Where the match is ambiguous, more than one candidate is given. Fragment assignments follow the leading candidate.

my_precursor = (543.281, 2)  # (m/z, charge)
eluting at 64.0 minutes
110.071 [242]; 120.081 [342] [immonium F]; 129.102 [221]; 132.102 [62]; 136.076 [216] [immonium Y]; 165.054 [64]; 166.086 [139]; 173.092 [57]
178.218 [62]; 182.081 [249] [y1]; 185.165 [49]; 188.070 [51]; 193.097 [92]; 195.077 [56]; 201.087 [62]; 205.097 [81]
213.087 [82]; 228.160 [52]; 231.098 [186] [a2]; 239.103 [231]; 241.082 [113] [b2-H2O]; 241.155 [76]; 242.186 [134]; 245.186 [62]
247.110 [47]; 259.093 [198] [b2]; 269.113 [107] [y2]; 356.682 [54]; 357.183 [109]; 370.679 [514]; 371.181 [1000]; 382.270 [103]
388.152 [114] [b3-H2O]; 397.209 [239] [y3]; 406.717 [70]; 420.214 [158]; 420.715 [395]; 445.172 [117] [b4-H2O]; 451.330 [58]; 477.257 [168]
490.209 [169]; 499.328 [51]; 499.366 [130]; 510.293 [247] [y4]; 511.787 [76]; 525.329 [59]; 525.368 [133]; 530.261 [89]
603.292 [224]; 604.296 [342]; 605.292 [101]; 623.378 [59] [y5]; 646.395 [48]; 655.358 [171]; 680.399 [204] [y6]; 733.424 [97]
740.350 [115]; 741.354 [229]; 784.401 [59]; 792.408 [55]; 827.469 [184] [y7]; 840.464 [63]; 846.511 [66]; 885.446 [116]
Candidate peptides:
#1 EEFGIIKSY: 99%
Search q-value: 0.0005
From protein: Probable E3 ubiquitin-protein ligase HECTD2 (HECTD2, Q5U5R9)
Protein positions: 589-597
Neutral mass: 1084.547 Da

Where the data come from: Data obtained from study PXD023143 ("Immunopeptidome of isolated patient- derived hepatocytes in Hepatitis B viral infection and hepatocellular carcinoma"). In terms of species, the sample is from Homo sapiens. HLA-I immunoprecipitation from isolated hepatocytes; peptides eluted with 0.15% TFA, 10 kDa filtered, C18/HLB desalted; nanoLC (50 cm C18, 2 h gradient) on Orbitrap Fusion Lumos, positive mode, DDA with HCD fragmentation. Protease digestion: not performed. The instrument was Orbitrap Fusion Lumos, and the fragmentation method was HCD.